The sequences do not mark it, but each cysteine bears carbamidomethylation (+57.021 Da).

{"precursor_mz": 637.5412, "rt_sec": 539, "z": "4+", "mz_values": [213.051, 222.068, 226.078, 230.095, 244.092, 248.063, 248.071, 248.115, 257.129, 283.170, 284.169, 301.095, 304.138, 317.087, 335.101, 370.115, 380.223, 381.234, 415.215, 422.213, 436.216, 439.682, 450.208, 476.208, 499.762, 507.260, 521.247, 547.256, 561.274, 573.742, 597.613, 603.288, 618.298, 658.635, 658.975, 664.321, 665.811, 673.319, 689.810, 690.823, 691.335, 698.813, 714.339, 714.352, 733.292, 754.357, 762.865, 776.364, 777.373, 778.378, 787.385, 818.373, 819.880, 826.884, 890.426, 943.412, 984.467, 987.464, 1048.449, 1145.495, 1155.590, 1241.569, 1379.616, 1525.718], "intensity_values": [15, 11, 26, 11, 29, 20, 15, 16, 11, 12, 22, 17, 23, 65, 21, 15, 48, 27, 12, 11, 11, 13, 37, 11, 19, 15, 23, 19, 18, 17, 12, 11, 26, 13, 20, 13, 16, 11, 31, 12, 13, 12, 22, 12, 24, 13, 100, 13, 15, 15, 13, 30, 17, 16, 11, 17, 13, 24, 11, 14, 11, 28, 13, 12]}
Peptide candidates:
* SCSAPAPSHQPPGKPCSGPAYEHK (90%)
PTMs: only the fixed ones; Chemical formula: C108H163N33O35S2; Theoretical neutral mass: 2546.1431 Da; Matched intensity: 39%; Backbone bonds with an ion: 10 of 23; Species: Mus musculus; Precursor neutral mass: 2546.136 Da
Assignments:
- y14^2, 762.865
- b3-18, 317.087
- internal-PSHQ, 450.208
- y15-17^2, 818.373
- internal-PAPSHQ, 618.298
- y18^2, 987.464
- y2, 284.169
- y13^2, 714.339
- b3, 335.101
- y18^3 M+1, 658.975
- internal-PSHQP, 547.256
- y15^2, 826.884
- y12^2, 665.811
- b2, 248.071
- y10, 1145.495
- y18^3, 658.635
- y14-17^2, 754.357
- y9, 1048.449

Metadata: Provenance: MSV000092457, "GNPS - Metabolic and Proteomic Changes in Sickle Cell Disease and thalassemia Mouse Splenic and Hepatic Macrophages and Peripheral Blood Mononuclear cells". Sampled organism(s): Mus musculus. Sample conditions: material: spleen macrophages; health: beta-thalassemia; genotype: Hbbth3/+ (heterozygous beta1/beta2 globin deletion). Protease: trypsin. Recorded on timsTOF Pro 2.